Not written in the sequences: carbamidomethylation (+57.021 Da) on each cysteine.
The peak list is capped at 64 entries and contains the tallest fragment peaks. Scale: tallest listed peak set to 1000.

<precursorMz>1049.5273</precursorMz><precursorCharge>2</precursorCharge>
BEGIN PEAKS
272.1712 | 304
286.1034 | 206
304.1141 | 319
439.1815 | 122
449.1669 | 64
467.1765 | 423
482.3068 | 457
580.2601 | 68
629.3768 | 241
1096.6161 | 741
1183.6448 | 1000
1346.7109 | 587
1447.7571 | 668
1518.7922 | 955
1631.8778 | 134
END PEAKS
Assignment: SSEYIATYSPEQLFPIPR
ID confidence: near certain
Chemical formula: C97H144N22O30
Calculated monoisotopic mass: 2097.0419 Da
Precursor mass error: -0.9 ppm
Share of listed intensity explained: 100%
Bonds covered: 10 of 17
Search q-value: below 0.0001
From protein: NADPH-dependent 7-cyano-7-deazaguanine reductase (queF, Q88KX9)
Residues: 13-30
Observed mass: 2097.040 Da
Stretches of unproven order: S1-E3, P10-L13, P15-I16, P17-R18
Fragment annotation:
BEGIN PEAKS
272.1712 | 304 (y2)
286.1034 | 206 (b3-H2O)
304.1141 | 319 (b3)
439.1815 | 122 (a4)
449.1669 | 64 (b4-H2O)
467.1765 | 423 (b4)
482.3068 | 457 (y4)
580.2601 | 68 (b5)
629.3768 | 241 (y5)
1096.6161 | 741 (y9)
1183.6448 | 1000 (y10)
1346.7109 | 587 (y11)
1447.7571 | 668 (y12)
1518.7922 | 955 (y13)
1631.8778 | 134 (y14)
END PEAKS

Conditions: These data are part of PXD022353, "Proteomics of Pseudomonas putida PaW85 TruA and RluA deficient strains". The analysed material came from Pseudomonas putida KT2440. Conditions of this sample: strain: PaW85 (KT2440 isogenic); material: whole cells; genotype: truA deletion; medium: M9 glucose + casamino acids; time: mid-log phase. Digestion was done with trypsin. MS used: LTQ Orbitrap XL.